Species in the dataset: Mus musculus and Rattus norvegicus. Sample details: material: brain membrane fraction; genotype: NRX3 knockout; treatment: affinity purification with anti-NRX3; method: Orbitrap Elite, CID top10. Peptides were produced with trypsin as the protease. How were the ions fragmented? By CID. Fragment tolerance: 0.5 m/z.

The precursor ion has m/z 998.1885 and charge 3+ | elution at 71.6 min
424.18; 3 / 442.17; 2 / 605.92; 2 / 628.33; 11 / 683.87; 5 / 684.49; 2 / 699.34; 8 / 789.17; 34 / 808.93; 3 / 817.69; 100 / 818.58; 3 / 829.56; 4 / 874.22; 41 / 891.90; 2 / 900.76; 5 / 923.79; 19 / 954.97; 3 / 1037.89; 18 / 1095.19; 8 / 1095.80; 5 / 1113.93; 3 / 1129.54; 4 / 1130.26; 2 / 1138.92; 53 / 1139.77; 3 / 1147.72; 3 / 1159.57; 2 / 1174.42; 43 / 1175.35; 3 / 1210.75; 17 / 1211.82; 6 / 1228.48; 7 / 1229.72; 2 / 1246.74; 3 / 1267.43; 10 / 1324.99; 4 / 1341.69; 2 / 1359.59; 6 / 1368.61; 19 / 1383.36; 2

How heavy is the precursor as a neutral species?
Neutral mass: 2991.544 Da; formula: (m/z − 1.00728) × 3.

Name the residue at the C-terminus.
Arginine, R.

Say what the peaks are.
829.56: y8+, 900.76: y9+ +A, 1210.75: y13+, 605.92: y13++, 683.87: y14++ +R, 789.17: y16++ +PL, 817.69: y17++ +G, 874.22: y18++ +L, 923.79: y19++ +V, 1037.89: y21++ +VE, 1095.19: y22++ +D, 1138.92: y23++ +S, 1174.42: y24++ +A, 1267.43: y25++ +W, 1324.99: y26++ +D, 1368.61: y27++ +S, 1359.59: b12+, 891.90: b16++, 628.33: b5-H2O+, 699.34: b6-H2O+, 1129.54: b10-H2O+, 1228.48: b11-H2O+, 1341.69: b12-H2O+, 1211.82: y13+ M+1

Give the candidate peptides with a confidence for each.
EQSDWASDVEVLGPLRPGGVAGSALVQVR - 0.99

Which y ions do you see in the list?
y8, y9, y13, y14, y16, y17, y18, y19, y21, y22, y23, y24, y25, y26 and y27.

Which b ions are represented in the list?
b12 and b16.

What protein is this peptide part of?
Metal transporter CNNM1 (Cnnm1, Q0GA42, Mus musculus), residues 135 to 163 (other genes whose proteins hold it: 1).

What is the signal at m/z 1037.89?
m/z 1037.89: y21++, the last 21 residues (VEVLGPLRPGGVAGSALVQVR), charge 2+.